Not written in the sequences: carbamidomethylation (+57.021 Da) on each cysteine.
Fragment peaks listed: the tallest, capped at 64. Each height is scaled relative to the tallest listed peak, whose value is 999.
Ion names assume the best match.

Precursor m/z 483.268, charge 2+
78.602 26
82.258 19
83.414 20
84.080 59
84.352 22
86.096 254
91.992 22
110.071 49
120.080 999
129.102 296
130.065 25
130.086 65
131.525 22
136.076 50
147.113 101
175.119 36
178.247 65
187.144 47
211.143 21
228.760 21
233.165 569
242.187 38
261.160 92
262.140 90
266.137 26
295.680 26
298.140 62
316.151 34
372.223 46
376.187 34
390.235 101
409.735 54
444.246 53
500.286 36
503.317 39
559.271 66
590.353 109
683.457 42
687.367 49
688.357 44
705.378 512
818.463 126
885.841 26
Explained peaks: y(1) +K 147.113, y(2) +D 262.140, y(3) +K 390.235, y(4) +I 503.317, y(5) +S 590.353, y(5)(2+) 295.680, y(6) +D 705.378, y(7) +L 818.463, y(7)(2+) 409.735, b(2) +FL 261.160, b(3) +D 376.187, y(1)-H2O 129.102, y(1)-NH3 130.086, y(3)-H2O 372.223, y(6)-NH3 688.357, b(6)-NH3 687.367, a(2) 233.165, int. IK 242.187, int. LDS-H2O 298.140, int. LDS 316.151, int. DSIK 444.246, K-NH3 immonium 84.080, L/I immonium 86.096, F immonium 120.080
Proposed peptide: FLDSIKDK, probability 0.99
Modified residues: none | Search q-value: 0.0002

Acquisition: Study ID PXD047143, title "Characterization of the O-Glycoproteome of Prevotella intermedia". Sampled organism(s): Prevotella intermedia ATCC 25611 = DSM 20706. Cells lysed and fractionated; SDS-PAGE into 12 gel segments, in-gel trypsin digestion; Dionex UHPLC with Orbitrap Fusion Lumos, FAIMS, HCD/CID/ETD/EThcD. Experimental condition: strain: ATCC 25611. Proteins were digested with trypsin. These spectra were measured on Orbitrap Fusion Lumos.